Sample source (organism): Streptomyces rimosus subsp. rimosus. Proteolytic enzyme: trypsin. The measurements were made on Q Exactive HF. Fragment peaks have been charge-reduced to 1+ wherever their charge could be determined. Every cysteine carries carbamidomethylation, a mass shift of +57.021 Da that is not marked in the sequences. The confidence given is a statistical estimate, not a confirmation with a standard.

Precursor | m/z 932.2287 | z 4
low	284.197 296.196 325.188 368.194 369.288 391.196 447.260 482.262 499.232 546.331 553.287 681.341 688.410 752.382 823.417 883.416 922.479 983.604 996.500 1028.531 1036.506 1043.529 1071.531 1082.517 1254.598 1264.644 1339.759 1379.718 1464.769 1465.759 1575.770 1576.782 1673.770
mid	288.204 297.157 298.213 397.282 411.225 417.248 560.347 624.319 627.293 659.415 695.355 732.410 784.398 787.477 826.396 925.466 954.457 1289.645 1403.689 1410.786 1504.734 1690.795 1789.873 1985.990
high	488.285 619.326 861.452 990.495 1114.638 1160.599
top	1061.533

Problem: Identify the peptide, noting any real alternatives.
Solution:
1. LALVYVQPVMPAGAAMGAPVVDATNEVAEELMAEIR (high)

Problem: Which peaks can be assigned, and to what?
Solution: ALV internal (284.197) | y2 (288.204) | PVV internal (296.196) | PAGA internal (297.157) | b3 (298.213) | VQP internal (325.188) | PAGAA internal (368.194) | a4 (369.288) | YVQ internal (391.196) | b4 (397.282) | PVVD internal (411.225) | y3 (417.248) | ALVY internal (447.260) | PVVDA internal (482.262) | y4 (488.285) | PAGAAM internal (499.232) | b5 (560.347) | y5 (619.326) | b6 (659.415) | y6 (732.410) | b7 (787.477) | y7 (861.452) | b9 (983.604) | y8 (990.495) | y9-H2O (1043.529) | y9 (1061.533) | b10 (1114.638) | y10 (1160.599) | y11 (1289.645) | b13 (1339.759) | y12 (1403.689) | b14 (1410.786) | y13 (1504.734) | y14 (1575.770) | y14 iso1 (1576.782) | y15-NH3 (1673.770) | y15 (1690.795) | y16 (1789.873) | y18 (1985.990)

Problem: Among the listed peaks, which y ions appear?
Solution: y2, y3, y4, y5, y6, y7, y8, y9, y10, y11, y12, y13, y14, y15, y16 and y18.

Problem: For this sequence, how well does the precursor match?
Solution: Since the calculated m/z is 932.2292, the error works out to -0.6 ppm.